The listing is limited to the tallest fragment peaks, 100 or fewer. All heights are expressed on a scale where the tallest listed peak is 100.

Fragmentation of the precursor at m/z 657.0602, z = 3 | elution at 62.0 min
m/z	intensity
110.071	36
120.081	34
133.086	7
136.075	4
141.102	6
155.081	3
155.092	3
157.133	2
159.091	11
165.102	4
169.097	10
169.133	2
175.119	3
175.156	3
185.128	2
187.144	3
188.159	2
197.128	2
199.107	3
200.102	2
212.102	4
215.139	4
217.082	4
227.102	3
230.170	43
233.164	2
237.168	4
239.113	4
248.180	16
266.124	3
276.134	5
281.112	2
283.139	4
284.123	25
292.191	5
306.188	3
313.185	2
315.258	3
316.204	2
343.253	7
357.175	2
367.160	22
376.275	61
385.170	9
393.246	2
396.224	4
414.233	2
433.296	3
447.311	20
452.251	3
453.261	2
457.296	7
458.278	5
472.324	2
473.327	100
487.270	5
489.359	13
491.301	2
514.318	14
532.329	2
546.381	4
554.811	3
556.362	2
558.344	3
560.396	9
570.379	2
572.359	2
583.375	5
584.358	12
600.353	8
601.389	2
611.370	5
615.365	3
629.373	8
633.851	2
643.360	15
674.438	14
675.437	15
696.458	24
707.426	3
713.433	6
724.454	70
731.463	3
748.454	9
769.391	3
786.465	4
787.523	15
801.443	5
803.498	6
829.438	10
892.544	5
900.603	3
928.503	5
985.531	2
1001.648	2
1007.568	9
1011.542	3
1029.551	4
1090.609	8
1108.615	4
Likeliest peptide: [TMT6plex]-LNGPLPADTLFQPK[TMT6plex]
Confidence: 90%
Competing matches: -
Modifications: a TMT 6/10/11-plex tag on the N-terminus and a TMT 6/10/11-plex tag on K14; Formula: C86[13C]8H151N19[15N]2O24; Theoretical neutral mass: 1968.1450 Da; Explained intensity: 57%; Cleavages seen: 12 of 13; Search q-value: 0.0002; Observed mass: 1968.159 Da; Order not fixed by the main ion series: P6-A7
Fragment annotation: 120.081 [imm(F)] | 141.102 [int PA-CO] | 155.081 [int GP] | 169.097 [int PA] | 187.144 [int TL-CO] | 197.128 [int TL-H2O] | 215.139 [int TL] | 217.082 [int DT] | 230.170 [whole tag] | 237.168 [y2^2] | 276.134 [int FQ] | 284.123 [int PAD] | 315.258 [a1] | 343.253 [b1] | 376.275 [y1] | 385.170 [int PADT] | 457.296 [b2] | 473.327 [y2] | 514.318 [b3] | 583.375 [y3-H2O] | 584.358 [y3-NH3] | 601.389 [y3] | 611.370 [b4] | 696.458 [a5] | 707.426 [b5-NH3] | 724.454 [b5] | 748.454 [y4] | 803.498 [b6-H2O] | 892.544 [b7] | 1007.568 [b8] | 1090.609 [b9-H2O] | 1108.615 [b9]

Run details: The protease here was trypsin.